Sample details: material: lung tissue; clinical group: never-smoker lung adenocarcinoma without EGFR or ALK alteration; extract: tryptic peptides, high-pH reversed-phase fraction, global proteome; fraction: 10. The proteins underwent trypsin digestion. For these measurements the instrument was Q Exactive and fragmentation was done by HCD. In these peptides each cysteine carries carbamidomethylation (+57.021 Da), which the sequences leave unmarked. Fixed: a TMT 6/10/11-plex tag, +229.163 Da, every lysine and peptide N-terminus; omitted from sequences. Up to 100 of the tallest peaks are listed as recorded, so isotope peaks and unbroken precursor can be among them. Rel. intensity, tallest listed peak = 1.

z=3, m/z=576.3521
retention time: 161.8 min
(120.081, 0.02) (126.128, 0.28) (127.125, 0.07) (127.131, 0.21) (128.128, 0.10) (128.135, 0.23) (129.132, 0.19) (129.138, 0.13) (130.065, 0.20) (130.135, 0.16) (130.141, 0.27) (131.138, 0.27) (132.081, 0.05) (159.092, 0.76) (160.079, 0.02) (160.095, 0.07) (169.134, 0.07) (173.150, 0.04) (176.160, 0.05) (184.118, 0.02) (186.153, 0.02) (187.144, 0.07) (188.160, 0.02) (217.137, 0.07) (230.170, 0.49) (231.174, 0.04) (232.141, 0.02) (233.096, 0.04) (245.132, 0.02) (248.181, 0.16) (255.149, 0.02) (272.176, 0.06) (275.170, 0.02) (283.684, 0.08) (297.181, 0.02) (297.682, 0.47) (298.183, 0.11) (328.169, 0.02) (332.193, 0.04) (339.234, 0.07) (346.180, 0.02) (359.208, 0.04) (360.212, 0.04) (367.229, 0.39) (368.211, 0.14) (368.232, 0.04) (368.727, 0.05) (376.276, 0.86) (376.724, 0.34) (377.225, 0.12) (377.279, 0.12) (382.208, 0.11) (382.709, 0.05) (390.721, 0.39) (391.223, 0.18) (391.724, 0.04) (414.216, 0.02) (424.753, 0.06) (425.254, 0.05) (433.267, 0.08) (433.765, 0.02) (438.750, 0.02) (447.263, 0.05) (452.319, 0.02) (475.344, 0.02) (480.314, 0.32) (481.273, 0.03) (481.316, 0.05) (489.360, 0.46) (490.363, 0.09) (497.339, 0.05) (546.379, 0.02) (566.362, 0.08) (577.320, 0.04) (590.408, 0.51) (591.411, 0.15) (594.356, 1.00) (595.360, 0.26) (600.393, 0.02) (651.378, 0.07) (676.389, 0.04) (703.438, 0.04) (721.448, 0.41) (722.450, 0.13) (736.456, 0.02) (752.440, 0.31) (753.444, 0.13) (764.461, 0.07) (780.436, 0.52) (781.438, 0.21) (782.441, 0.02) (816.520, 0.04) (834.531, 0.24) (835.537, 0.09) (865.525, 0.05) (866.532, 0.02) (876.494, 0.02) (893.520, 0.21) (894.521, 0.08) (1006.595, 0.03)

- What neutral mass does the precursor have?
  Mass (neutral) 1726.034 Da, computed as (m/z − 1.00728) × 3.

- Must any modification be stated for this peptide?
  No.

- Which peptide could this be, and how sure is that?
  HLNWIIMTIK
Match probability: 0.99
Not ruled out: none close

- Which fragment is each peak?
    594.36 b3
  376.28 y1
  159.09 immonium W
  780.44 b4
  590.41 y3
  230.17 intact tag
  297.68 b3^2
  489.36 y2
  721.45 y4
  390.72 b4^2
  367.23 b1
  480.31 b2
  752.44 a4
  126.13 reporter ion
  131.14 reporter ion
  130.14 reporter ion
  595.36 b3 isotope
  834.53 y5
  128.14 reporter ion
  893.52 b5
  127.13 reporter ion
  781.44 b4 isotope
  129.13 reporter ion
  391.22 b4^2 isotope
  130.14 reporter ion
  591.41 y3 isotope
  129.14 reporter ion
  722.45 y4 isotope
  753.44 a4 isotope
  377.28 y1 isotope
  382.21 b4-NH3^2
  298.18 b3^2 isotope
  128.13 reporter ion
  490.36 y2 isotope
  835.54 y5 isotope
  566.36 a3
  894.52 b5 isotope
  217.14 internal IM-CO
  339.23 a1
  127.13 reporter ion
  160.10 immonium W isotope
  865.53 a5
  382.71 b4-NH3^2 isotope
  481.32 b2 isotope
  447.26 b5^2
  231.17 intact tag isotope
  368.23 b1 isotope
  391.72 b4^2 2nd isotope
  703.44 y4-H2O
  233.10 internal MT
  676.39 b9^2
  816.52 y5-H2O
  1006.60 b6
  782.44 b4 2nd isotope
  245.13 internal IM
  414.22 internal LNW
  346.18 internal IMT
  876.49 b5-NH3
  438.75 b5-NH3^2
  184.12 b1^2
  866.53 a5 isotope
  328.17 internal IMT-H2O
  452.32 a2